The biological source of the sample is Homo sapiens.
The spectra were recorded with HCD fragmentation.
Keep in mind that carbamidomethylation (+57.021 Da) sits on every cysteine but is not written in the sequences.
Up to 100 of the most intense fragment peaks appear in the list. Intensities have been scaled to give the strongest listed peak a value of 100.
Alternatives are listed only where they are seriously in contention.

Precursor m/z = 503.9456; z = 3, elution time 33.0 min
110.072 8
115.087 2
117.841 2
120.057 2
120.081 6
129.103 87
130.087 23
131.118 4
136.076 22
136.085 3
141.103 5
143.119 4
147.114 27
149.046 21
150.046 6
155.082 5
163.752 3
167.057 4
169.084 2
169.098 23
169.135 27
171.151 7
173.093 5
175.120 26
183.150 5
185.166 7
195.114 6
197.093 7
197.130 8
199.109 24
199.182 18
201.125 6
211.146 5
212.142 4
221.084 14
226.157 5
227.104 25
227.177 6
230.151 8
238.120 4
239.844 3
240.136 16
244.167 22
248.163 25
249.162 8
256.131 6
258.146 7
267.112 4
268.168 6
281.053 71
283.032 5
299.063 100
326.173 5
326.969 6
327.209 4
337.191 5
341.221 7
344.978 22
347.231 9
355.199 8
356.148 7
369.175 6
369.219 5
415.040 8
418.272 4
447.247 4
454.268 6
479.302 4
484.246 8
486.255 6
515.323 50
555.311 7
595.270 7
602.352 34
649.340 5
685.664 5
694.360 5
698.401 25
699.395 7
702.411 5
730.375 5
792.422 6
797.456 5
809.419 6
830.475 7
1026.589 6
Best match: PEEKPVEVSPAVTK (99%)
Formula: C67H112N16O23; Calculated monoisotopic mass: 1508.8086 Da; Mass error: +4.2 ppm; Share of listed intensity explained: 39%; Protein's organism: Homo sapiens; Precursor neutral mass: 1508.815 Da
Ions assigned: y1 147.114 | y2 248.163 | y3 347.231 | y4 418.272 | y5 515.323 | y6 602.352 | y8 830.475 | y10 1026.589 | b2 227.104 | b3 356.148 | b4 484.246 | b7 809.419 | y1-H2O 129.103 | y1-NH3 130.087 | y2-H2O 230.151 | y4-NH3++ 201.125 | y5-H2O++ 249.162 | a2 199.109 | internal SPA-H2O 238.120 | internal SPA 256.131 | internal PAV 268.168 | internal PVE 326.173 | internal EKP-H2O 337.191 | internal EKP 355.199 | internal PAVT 369.219 | internal EKPV 454.268